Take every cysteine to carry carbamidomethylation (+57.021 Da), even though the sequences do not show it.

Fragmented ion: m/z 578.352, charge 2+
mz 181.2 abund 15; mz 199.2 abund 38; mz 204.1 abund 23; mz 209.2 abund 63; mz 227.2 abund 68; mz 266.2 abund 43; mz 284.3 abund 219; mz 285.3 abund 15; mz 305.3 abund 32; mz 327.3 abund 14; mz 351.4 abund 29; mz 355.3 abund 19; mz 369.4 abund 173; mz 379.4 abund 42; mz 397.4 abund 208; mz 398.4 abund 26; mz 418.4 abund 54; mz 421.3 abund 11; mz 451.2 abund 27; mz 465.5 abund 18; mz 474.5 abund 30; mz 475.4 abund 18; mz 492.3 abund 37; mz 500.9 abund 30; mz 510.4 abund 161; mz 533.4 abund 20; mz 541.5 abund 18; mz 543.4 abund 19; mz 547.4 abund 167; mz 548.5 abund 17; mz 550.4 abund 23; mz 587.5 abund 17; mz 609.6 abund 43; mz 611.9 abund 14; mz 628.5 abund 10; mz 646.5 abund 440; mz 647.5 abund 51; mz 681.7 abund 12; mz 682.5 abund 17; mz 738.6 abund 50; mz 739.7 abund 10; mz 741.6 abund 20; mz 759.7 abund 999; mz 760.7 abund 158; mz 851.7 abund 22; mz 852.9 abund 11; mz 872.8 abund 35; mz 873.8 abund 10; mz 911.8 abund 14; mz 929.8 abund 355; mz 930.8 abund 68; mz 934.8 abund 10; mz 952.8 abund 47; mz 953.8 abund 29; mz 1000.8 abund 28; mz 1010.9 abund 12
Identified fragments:
a2 199.2
y2 204.1
b2-18 209.2
b2 227.2
b3-18 266.2
b3 284.3
y3 305.3
a4 369.4
b4-18 379.4
b4 397.4
b4 13C 398.4
y4 418.4
y10^2 500.9
b5 510.4
y5 547.4
y5 13C 548.5
b6 609.6
y6 646.5
y6 13C 647.5
b7 738.6
b7 13C 739.7
y7 759.7
y7 13C 760.7
b8 851.7
b8 13C 852.9
y8 872.8
y8 13C 873.8
y9 929.8
y9 13C 930.8
b9 952.8
b9 13C 953.8
y10 1000.8
Proposed peptides:
  (ac)-LAGILVELTGK [85%]
Modified residues: acetylation on the N-terminus
Explained intensity: 89%
Cleavages seen: 9 of 10
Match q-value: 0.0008
Protein match: Bifunctional ligase/repressor BirA (birA, P06709)
Protein positions: 184-194
Taxon: Escherichia coli
Precursor neutral mass: 1154.689 Da

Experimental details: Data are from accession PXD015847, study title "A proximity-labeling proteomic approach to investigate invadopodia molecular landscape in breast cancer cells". The analysed material came from Homo sapiens. Conditions of this sample: strain: MDA-MB-231; material: cells; extract: avidin pulldown of biotinylated proteins. Enzyme: trypsin. Acquired on LTQ Orbitrap Velos. Fragment masses are of low resolution, good to about 0.5 m/z.